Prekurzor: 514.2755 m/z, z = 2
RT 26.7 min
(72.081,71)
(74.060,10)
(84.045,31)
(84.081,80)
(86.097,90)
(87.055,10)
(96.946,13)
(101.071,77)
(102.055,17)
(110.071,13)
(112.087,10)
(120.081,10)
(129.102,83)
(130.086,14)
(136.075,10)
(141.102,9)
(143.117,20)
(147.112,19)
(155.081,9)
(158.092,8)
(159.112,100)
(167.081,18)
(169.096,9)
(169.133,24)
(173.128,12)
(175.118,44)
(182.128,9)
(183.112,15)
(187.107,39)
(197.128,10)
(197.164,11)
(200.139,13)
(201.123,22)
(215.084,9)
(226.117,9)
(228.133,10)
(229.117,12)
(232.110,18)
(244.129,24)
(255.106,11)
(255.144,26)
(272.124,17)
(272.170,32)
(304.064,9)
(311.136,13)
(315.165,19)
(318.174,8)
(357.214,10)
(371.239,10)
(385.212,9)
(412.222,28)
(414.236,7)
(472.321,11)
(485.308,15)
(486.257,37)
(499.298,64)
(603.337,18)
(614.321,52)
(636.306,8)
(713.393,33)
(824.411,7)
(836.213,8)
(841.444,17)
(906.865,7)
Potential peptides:
- SVQVDGAVPR, 99%
Chemical formula: C43H74N14O15 | Monoisotopic mass: 1026.5458 Da | Precursor error: -9.1 ppm | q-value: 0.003 | Protein's organism: Nitrospira moscoviensis | Precursor neutral mass: 1026.536 Da | Cleavage: one end was not made by the enzyme | Order not shown by the fragments: S1-V2, G6-A7
Annotated peaks: {"y1": 175.118, "y2": 272.170, "y3": 371.239, "y5": 499.298, "y6": 614.321, "y7": 713.393, "y8": 841.444, "b2": 187.107, "b3": 315.165, "b4": 414.236, "y1-NH3": 158.092, "y2-NH3": 255.144, "y8-H2O²⁺": 412.222, "b2-H2O": 169.096, "a2": 159.112, "GAV internal": 228.133, "VDG internal": 272.124, "Imm-V": 72.081, "Imm-Q-NH3": 84.045, "Imm-Q": 101.071, "Imm-R-NH3": 112.087}

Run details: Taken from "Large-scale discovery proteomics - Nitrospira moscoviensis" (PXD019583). The sample was obtained from Nitrospira moscoviensis. The sample: run type: fraction series; strain: M-1; genome: NZ_CP011801.1; material: cells; medium: NOB mineral salts medium with nitrite; setting: membrane bioreactor, steady state; extract: soluble protein fraction, high pH reversed-phase fractionated; fraction: high pH fraction 2. Protease used: trypsin. The data come from Q Exactive.